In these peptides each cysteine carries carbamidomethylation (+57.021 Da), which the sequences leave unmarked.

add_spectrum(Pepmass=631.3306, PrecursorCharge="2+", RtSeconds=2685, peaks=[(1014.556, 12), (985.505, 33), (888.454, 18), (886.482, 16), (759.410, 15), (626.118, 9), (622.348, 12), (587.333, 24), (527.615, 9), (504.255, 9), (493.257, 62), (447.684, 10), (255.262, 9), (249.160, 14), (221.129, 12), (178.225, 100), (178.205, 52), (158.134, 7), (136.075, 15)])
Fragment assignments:
759.410 y5
888.454 y6 +E
985.505 y7 +P
493.257 y7^2+
249.160 a2
136.075 Imm-Y
Sequence: YLPENDLK[+114.0429]R (90%)
PTMs: a diglycine remnant of ubiquitin on K8
Molecular formula: C55H88N16O18
Share of listed intensity explained: 36%
Backbone bonds with an ion: 3 of 8
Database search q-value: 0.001
Source protein: Serine/threonine-protein phosphatase 6 catalytic subunit (PPP6C, O00743)
Species: Homo sapiens
Order not shown by the fragments: Y1-L2, N5-R9

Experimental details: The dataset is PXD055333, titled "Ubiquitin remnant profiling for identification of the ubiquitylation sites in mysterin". Source species: Homo sapiens. Sample conditions: strain: HEK293T; material: cells; genotype: mysterin RZ finger mutant (H4509A) overexpression; extract: K-ε-GG ubiquitin remnant peptide enrichment. Cleaved with trypsin. Fragmentation: HCD; instrument: Orbitrap Fusion Lumos.